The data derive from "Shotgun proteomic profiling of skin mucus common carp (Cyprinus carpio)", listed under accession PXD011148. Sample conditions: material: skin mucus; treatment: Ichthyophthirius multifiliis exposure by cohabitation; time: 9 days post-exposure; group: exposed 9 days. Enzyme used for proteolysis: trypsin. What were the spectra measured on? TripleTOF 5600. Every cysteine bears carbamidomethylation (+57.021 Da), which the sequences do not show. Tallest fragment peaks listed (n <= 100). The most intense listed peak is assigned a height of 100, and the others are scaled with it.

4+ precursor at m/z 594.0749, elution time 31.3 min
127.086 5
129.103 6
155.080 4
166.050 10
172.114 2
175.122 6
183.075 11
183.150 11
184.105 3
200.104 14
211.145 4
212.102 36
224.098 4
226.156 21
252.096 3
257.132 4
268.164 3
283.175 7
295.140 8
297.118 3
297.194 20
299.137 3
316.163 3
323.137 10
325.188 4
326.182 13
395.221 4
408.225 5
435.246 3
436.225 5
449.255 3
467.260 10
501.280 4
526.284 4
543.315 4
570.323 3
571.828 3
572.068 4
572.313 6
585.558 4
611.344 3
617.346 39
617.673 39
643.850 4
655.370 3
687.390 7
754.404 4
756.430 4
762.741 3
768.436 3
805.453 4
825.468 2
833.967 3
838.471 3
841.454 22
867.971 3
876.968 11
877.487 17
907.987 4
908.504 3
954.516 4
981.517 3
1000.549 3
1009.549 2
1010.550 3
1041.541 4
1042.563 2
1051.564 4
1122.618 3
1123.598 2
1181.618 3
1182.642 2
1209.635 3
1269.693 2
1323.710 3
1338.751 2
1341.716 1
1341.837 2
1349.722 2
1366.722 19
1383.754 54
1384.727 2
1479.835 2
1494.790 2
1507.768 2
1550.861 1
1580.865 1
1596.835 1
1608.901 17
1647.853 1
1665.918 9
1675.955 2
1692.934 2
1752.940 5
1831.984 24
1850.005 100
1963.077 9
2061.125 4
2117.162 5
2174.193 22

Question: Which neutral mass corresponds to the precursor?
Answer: 2372.270 Da, which is the difference m/z − 1.00728 multiplied by 4.

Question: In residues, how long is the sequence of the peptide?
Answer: Peptide length = 25 residues.

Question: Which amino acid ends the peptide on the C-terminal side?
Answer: It is arginine (R).

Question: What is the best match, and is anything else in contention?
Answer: AQGGPLPSGPKPFAARPTAAASPAR, probability 99%

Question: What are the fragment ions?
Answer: 175.122: y1; 501.280: y5; 572.313: y6; 841.454: y9; 570.323: y12++; 643.850: y13++; 1383.754: y14; 756.430: y15++; 1608.901: y16; 1665.918: y17; 1752.940: y18; 876.968: y18++; 1850.005: y19; 617.346: y19+++; 1963.077: y20; 687.390: y21+++; 2117.162: y22; 2174.193: y23; 200.104: b2; 326.182: y3-NH3; 1051.564: y11-NH3; 526.284: y11-NH3++; 1122.618: y12-NH3; 1269.693: y13-NH3; 1366.722: y14-NH3; 867.971: y18-H2O++; 1831.984: y19-H2O; 183.075: b2-NH3; 297.118: b4-NH3; 127.086: int(GP-CO); 155.080: int(GP); 183.150: int(PL-CO); 211.145: int(PL); 212.102: int(GGP); 226.156: int(PK); 268.164: int(GPL); 283.175: int(GPK); 325.188: int(GGPL); 467.260: int(PSGPK)

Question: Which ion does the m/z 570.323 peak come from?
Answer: The signal at m/z 570.323 is annotated y12++: the last 12 residues (AARPTAAASPAR), charge 2+.